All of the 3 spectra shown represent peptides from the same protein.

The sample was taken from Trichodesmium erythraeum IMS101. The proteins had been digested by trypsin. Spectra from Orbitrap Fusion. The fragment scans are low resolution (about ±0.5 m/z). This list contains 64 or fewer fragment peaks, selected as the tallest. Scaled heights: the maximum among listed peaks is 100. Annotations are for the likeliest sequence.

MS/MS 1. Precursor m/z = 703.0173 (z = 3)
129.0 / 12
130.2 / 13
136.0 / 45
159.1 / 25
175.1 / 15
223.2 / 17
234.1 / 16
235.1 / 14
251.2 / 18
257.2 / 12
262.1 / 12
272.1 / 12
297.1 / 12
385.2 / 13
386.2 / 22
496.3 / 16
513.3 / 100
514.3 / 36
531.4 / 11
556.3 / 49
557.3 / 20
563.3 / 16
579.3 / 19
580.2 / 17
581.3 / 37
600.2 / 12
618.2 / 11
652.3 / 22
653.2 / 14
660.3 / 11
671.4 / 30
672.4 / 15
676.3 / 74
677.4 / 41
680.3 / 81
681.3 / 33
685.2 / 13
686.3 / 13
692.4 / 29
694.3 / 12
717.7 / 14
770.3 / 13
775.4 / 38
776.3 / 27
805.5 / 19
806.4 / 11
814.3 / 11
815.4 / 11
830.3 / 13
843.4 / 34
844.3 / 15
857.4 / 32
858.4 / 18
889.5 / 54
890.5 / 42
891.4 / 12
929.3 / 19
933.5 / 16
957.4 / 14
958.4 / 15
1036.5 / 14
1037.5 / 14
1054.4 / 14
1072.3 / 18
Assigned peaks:
- imm Y, 136.0
- y1, 175.1
- a2, 223.2
- b4^2+ or b2-NH3, 234.1
- b2, 251.2
- y5^2+, 257.2
- y5-NH3, 496.3
- y5, 513.3
- y5 iso1, 514.3
- b5-H2O, 563.3
- b5, 581.3
- a6, 652.3
- y6, 676.3
- y6 iso1, 677.4
- b6, 680.3
- b6 iso1, 681.3
- y7, 775.4
- b7, 843.4
- b7 iso1, 844.3
- y8, 889.5
- b8, 957.4
- y9, 1036.5
Shortlist: {"HLESNVYNNFNVYPLAGR": "confident"}

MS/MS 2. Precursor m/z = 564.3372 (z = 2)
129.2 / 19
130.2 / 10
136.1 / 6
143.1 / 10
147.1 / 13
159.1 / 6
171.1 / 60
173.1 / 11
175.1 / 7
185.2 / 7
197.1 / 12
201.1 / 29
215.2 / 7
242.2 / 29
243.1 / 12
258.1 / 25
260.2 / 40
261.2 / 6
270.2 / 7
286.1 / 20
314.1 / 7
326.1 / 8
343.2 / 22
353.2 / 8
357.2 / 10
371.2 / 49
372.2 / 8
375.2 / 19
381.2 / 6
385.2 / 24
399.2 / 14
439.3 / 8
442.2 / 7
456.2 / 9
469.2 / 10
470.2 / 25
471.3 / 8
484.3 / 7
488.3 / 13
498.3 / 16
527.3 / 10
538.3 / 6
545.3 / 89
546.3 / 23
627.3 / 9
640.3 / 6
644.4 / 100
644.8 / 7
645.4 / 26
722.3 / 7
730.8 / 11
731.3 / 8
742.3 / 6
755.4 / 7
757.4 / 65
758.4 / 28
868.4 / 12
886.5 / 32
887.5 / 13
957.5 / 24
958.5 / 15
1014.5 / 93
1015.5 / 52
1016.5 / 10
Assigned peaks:
- a2, 143.1
- y1, 147.1
- b2, 171.1
- b3 or y2-H2O, 242.2
- y2, 260.2
- a4, 343.2
- b4-H2O, 353.2
- y3-H2O, 357.2
- b4, 371.2
- b4 iso1, 372.2
- y3, 375.2
- a5, 456.2
- y4-H2O or y9-H2O^2+, 470.2
- b5, 484.3
- y4, 488.3
- y5-H2O, 527.3
- y5, 545.3
- y5 iso1, 546.3
- y6-NH3, 627.3
- b7, 640.3
- y6, 644.4
- y7, 757.4
- y7 iso1, 758.4
- b9, 868.4
- y8, 886.5
- y8 iso1, 887.5
- y9, 957.5
- y9 iso1, 958.5
- y10, 1014.5
- y10 iso1, 1015.5
Shortlist: {"IGAEIVGLDLK": "confident"}

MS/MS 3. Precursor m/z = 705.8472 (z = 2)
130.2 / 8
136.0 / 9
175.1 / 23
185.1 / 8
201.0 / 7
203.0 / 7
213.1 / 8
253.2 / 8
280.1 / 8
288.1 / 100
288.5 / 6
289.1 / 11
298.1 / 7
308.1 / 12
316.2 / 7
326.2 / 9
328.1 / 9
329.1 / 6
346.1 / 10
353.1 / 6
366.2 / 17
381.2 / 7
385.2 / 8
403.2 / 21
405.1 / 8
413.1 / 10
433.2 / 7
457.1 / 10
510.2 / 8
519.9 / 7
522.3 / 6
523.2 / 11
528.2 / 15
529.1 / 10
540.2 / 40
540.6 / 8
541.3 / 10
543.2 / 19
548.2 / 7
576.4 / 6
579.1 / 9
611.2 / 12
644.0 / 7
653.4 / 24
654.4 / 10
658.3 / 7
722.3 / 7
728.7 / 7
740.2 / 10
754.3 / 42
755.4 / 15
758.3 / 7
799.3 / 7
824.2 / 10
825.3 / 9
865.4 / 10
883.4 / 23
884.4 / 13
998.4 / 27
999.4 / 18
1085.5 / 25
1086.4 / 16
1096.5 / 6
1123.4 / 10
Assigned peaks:
- y1, 175.1
- a2, 185.1
- b2, 213.1
- y2, 288.1
- a3, 298.1
- b3-H2O, 308.1
- b3, 326.2
- a4 or y3-H2O, 385.2
- y3, 403.2
- b4, 413.1
- y7-H2O^2+, 433.2
- b5-H2O, 510.2
- y4-H2O, 522.3
- y4-NH3, 523.2
- b5, 528.2
- y4, 540.2
- y9^2+, 543.2
- y5, 653.4
- y5 iso1, 654.4
- b7-H2O, 740.2
- y6, 754.3
- y6 iso1, 755.4
- b7, 758.3
- y7-H2O, 865.4
- y7, 883.4
- y7 iso1, 884.4
- y8, 998.4
- y8 iso1, 999.4
- y9, 1085.5
- y9 iso1, 1086.4
- b10, 1123.4
Shortlist: {"(pyro)-QTLSDETIHDIR": "confident"}

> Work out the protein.
Taurine dioxygenase (Tery_3110, Q10ZT1).

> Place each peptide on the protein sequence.
HLESNVYNNFNVYPLAGR (12-29), IGAEIVGLDLK (30-40), QTLSDETIHDIR (41-52).

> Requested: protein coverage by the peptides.
41 of 316 residues covered (13%).